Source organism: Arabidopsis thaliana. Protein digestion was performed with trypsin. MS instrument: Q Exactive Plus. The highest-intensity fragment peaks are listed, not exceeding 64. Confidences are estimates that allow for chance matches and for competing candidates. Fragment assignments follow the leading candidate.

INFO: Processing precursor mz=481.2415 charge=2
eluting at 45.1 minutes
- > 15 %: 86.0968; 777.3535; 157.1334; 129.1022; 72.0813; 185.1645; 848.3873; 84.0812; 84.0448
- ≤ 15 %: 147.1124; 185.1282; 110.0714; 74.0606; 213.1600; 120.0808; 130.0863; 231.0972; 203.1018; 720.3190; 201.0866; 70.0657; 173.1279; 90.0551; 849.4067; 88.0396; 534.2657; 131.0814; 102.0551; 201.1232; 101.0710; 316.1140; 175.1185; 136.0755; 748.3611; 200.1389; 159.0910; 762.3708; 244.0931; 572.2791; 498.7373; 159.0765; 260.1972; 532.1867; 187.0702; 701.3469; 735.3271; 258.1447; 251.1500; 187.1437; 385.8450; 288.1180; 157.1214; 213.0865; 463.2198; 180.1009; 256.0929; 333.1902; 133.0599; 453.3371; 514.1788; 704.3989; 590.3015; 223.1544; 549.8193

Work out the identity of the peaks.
{"147.1124": "y1 +K", "333.1902": "y2 +W", "534.2657": "y5 +GSG", "777.3535": "y8 +GGE", "848.3873": "y9 +A", "185.1282": "b2 +LA", "129.1022": "y1-H2O", "130.0863": "y1-NH3", "157.1334": "a2", "159.0765": "int. GE-CO", "187.0702": "int. GE", "244.0931": "int. GGE", "84.0448": "imm E-H2O", "84.0812": "imm K-NH3", "86.0968": "imm L/I", "102.0551": "imm E", "159.0910": "imm W"}

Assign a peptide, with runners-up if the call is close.
1. LAGGEGSGWK, 0.99

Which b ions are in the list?
b2.